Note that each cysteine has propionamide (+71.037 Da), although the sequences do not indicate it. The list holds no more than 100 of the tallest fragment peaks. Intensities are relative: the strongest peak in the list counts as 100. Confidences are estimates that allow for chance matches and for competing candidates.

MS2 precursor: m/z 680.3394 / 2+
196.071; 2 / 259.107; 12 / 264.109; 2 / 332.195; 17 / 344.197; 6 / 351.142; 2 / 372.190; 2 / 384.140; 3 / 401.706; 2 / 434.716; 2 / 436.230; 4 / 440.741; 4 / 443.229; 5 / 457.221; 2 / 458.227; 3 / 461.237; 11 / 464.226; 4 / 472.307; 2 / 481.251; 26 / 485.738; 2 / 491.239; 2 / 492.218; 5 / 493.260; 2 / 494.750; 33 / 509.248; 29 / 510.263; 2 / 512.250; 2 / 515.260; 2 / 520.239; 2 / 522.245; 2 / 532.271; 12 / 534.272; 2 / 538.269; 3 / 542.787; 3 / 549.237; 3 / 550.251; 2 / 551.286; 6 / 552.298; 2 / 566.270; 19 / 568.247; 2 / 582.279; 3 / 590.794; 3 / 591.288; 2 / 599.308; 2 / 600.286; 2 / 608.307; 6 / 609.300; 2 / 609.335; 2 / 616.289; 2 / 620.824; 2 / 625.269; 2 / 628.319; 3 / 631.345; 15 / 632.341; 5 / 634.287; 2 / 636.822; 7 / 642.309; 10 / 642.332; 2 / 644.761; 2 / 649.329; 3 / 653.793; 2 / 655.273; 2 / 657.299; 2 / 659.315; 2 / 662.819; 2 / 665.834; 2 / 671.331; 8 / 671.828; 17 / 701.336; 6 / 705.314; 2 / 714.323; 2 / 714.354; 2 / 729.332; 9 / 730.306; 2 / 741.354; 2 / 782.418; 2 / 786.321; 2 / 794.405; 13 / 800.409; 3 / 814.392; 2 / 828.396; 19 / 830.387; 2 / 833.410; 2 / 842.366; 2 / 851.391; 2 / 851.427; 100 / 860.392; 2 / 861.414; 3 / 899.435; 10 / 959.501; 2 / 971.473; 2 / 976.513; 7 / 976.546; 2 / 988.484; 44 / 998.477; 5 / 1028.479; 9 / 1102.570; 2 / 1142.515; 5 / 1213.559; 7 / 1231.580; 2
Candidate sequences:
  SGNLHGYVAEGGAK | near certain, 99%
Molecular formula: C58H90N18O20; Theoretical neutral mass: 1358.6579 Da; Bonds covered: 12 of 13; Source protein: Aldehyde dehydrogenase family 16 member A1 (ALDH16A1, Q8IZ83); Precursor neutral mass: 1358.664 Da; Termini: one end was not made by the enzyme; Order not shown by the fragments: none
Matched peaks: 259.107 [b3], 332.195 [y4], 372.190 [b4], 443.229 [y5-H2O], 457.221 [internal HGYV], 461.237 [y5], 481.251 [a5], 485.738 [y10-H2O++], 491.239 [b5-H2O], 492.218 [b5-NH3], 494.750 [y10++], 509.248 [b5], 532.271 [y6], 549.237 [b6-NH3], 551.286 [y11++], 566.270 [b6], 599.308 [y12-H2O++], 608.307 [y12++], 628.319 [y13-NH3++], 631.345 [y7], 636.822 [y13++], 671.331 [prec-H2O++], 671.828 [prec-NH3++], 701.336 [a7], 729.332 [b7], 794.405 [y8], 800.409 [a8], 828.396 [b8], 833.410 [y9-H2O], 851.427 [y9], 899.435 [b9], 971.473 [y10-NH3], 988.484 [y10], 1028.479 [b10], 1142.515 [b12], 1213.559 [b13]

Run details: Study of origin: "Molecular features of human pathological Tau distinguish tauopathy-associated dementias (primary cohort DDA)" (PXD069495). Taxonomy: Homo sapiens. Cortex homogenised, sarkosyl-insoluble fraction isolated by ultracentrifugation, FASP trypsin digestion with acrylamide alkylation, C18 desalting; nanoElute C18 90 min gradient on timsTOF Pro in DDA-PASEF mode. The proteins had been digested by trypsin. Measurements were performed with timsTOF Pro as the instrument.